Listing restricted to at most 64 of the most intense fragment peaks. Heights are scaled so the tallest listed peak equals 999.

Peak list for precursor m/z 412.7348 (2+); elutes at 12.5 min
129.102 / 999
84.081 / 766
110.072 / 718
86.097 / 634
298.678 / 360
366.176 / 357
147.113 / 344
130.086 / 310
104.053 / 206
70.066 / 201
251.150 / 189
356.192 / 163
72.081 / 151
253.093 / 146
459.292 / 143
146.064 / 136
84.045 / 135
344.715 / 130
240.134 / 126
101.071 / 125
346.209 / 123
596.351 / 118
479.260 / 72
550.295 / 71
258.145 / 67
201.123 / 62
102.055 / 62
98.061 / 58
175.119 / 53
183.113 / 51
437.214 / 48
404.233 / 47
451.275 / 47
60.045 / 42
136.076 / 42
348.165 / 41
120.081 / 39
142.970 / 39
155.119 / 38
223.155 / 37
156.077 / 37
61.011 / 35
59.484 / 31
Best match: LDHLAQK
Reliability: 99%
Modifications: none
Molecular formula: C36H61N11O11
Calculated monoisotopic mass: 823.4552 Da
Share of listed intensity explained: 81%
Bonds covered: 6 of 6
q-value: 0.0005
Source protein: F-actin cross-linking protein (DPMN_090261, A0A9D4KXE1)
Position in protein: 391-397
Organism: Dreissena polymorpha
Stretches of unproven order: none
Peak assignments: 129.102 is y(1)-H2O, 84.081 is imm(K-NH3), 110.072 is imm(H), 86.097 is imm(L/I), 298.678 is y(5) 2+, 366.176 is b(3), 147.113 is y(1), 130.086 is y(1)-NH3, 251.150 is int. HL, 356.192 is y(6) 2+, 253.093 is int. DH, 459.292 is y(4), 84.045 is imm(Q-NH3), 240.134 is b(4) 2+, 101.071 is imm(Q), 346.209 is y(3), 596.351 is y(5), 479.260 is b(4), 550.295 is b(5), 258.145 is y(2)-NH3, 201.123 is a(2), 437.214 is int. DHLA, 348.165 is b(3)-H2O, 223.155 is int. HL-CO

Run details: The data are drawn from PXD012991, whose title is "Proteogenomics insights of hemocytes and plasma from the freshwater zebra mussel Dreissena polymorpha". The sample was obtained from Dreissena polymorpha. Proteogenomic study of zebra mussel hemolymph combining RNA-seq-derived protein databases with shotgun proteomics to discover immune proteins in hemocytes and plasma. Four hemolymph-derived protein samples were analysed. The protease here was trypsin. The instrument was Q Exactive.